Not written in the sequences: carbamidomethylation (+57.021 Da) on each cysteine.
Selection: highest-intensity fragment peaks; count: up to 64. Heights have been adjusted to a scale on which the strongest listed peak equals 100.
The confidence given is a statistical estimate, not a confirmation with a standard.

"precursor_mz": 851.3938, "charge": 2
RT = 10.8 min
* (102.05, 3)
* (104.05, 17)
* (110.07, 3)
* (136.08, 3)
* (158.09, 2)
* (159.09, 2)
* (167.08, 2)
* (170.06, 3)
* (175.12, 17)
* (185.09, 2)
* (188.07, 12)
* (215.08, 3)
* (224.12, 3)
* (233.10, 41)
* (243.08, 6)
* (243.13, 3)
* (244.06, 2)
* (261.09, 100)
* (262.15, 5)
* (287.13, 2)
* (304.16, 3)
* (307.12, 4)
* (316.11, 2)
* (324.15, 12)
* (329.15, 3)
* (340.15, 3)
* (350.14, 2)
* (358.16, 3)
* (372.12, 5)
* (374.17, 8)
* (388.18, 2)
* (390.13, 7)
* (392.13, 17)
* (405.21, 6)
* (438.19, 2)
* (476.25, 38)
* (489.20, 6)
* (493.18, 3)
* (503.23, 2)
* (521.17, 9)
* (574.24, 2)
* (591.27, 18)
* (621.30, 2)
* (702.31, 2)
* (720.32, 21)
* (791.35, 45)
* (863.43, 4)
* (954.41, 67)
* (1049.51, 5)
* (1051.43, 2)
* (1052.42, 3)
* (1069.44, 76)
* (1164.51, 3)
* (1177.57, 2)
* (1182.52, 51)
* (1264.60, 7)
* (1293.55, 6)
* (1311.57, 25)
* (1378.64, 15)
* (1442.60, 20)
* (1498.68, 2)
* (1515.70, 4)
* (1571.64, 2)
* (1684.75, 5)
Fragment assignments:
y1: 175.12
y2: 262.15
y5: 621.30
y7: 863.43
y8: 1049.51
y9: 1177.57
y10: 1264.60
y11: 1378.64
y12: 1515.70
b2: 324.15
b3: 438.19
y1-NH3: 158.09
y12-NH3: 1498.68
imm(E): 102.05
imm(M): 104.05
imm(H): 110.07
imm(W): 159.09
Candidate: WHNSQWLEMVESR - highly likely
Molecular formula: C75H108N22O22S
Theoretical neutral mass: 1700.7729 Da
Mass error: +0.1 ppm
Explained intensity: 14%
Measured neutral mass: 1700.773 Da

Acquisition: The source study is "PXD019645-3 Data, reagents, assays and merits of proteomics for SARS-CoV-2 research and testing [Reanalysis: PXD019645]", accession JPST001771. Conditions of this sample: material: cells. The protease used was trypsin. Instrument = Orbitrap Fusion Lumos.